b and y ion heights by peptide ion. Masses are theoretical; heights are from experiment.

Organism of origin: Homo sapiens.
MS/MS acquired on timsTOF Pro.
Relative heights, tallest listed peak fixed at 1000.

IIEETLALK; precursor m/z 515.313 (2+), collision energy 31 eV
#1 productMz:260.197, height:119, id:y2
#2 productMz:331.234, height:97, id:y3
#3 productMz:356.218, height:98, id:b3
#4 productMz:444.318, height:150, id:y4
#5 productMz:545.366, height:297, id:y5
#6 productMz:586.308, height:60, id:b5
#7 productMz:674.408, height:227, id:y6
#8 productMz:770.429, height:61, id:b7
#9 productMz:803.451, height:1000, id:y7
#10 productMz:916.535, height:233, id:y8

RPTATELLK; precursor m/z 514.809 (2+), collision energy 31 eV
#1 productMz:260.197, height:333, id:y2
#2 productMz:373.281, height:721, id:y3
#3 productMz:426.246, height:1000, id:b4
#4 productMz:527.294, height:340, id:b5
#5 productMz:656.336, height:292, id:b6
#6 productMz:769.420, height:599, id:b7
#7 productMz:872.509, height:646, id:y8
#8 productMz:882.504, height:483, id:b8

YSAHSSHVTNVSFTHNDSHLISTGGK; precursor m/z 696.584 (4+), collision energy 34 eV
#1 productMz:251.103, height:503, id:b2
#2 productMz:261.156, height:311, id:y3
#3 productMz:362.203, height:723, id:y4
#4 productMz:385.664, height:616, id:b7++
#5 productMz:406.735, height:706, id:y8++
#6 productMz:435.199, height:751, id:b8++
#7 productMz:449.235, height:373, id:y5
#8 productMz:459.199, height:424, id:b4
#9 productMz:485.723, height:1000, id:b9++
#10 productMz:542.744, height:638, id:b10++
#11 productMz:546.231, height:587, id:b5
#12 productMz:562.320, height:650, id:y6
#13 productMz:564.786, height:452, id:y11++
#14 productMz:592.278, height:717, id:b11++
#15 productMz:633.263, height:751, id:b6
#16 productMz:633.315, height:192, id:y12++
#17 productMz:635.794, height:593, id:b12++
#18 productMz:675.404, height:503, id:y7
#19 productMz:709.328, height:514, id:b13++
#20 productMz:757.373, height:780, id:y14++
#21 productMz:770.322, height:508, id:b7
#22 productMz:800.889, height:881, id:y15++
#23 productMz:812.462, height:418, id:y8
#24 productMz:850.424, height:407, id:y16++
#25 productMz:869.390, height:497, id:b8
#26 productMz:885.403, height:943, id:b16++
#27 productMz:899.495, height:542, id:y9
#28 productMz:907.445, height:475, id:y17++
#29 productMz:942.917, height:378, id:b17++
#30 productMz:957.969, height:373, id:y18++
#31 productMz:986.433, height:848, id:b18++
#32 productMz:1007.503, height:401, id:y19++
#33 productMz:1014.521, height:254, id:y10
#34 productMz:1076.032, height:667, id:y20++
#35 productMz:1084.481, height:508, id:b10
#36 productMz:1128.564, height:311, id:y11
#37 productMz:1265.623, height:249, id:y12

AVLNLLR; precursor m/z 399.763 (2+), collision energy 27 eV
#1 productMz:288.203, height:16, id:y2
#2 productMz:401.287, height:110, id:y3
#3 productMz:515.330, height:575, id:y4
#4 productMz:628.414, height:1000, id:y5
#5 productMz:727.482, height:149, id:y6

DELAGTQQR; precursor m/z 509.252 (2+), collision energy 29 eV
#1 productMz:245.077, height:1000, id:b2
#2 productMz:358.161, height:308, id:b3
#3 productMz:431.236, height:248, id:y3
#4 productMz:532.284, height:530, id:y4
#5 productMz:589.305, height:573, id:y5
#6 productMz:660.342, height:692, id:y6
#7 productMz:773.426, height:419, id:y7

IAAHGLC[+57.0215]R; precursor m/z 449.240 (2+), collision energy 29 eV
#1 productMz:335.150, height:527, id:y2
#2 productMz:448.234, height:716, id:y3
#3 productMz:505.255, height:1000, id:y4
#4 productMz:642.314, height:385, id:y5
#5 productMz:713.351, height:344, id:y6
#6 productMz:784.388, height:541, id:y7

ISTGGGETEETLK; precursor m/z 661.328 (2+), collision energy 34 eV
#1 productMz:260.197, height:223, id:y2
#2 productMz:359.193, height:285, id:b4
#3 productMz:361.245, height:465, id:y3
#4 productMz:490.287, height:142, id:y4
#5 productMz:602.278, height:230, id:b7
#6 productMz:619.330, height:162, id:y5
#7 productMz:703.326, height:160, id:b8
#8 productMz:720.377, height:330, id:y6
#9 productMz:832.368, height:185, id:b9
#10 productMz:849.420, height:162, id:y7
#11 productMz:906.441, height:193, id:y8
#12 productMz:963.463, height:188, id:y9
#13 productMz:1020.484, height:1000, id:y10
#14 productMz:1062.459, height:177, id:b11
#15 productMz:1121.532, height:472, id:y11
#16 productMz:1208.564, height:605, id:y12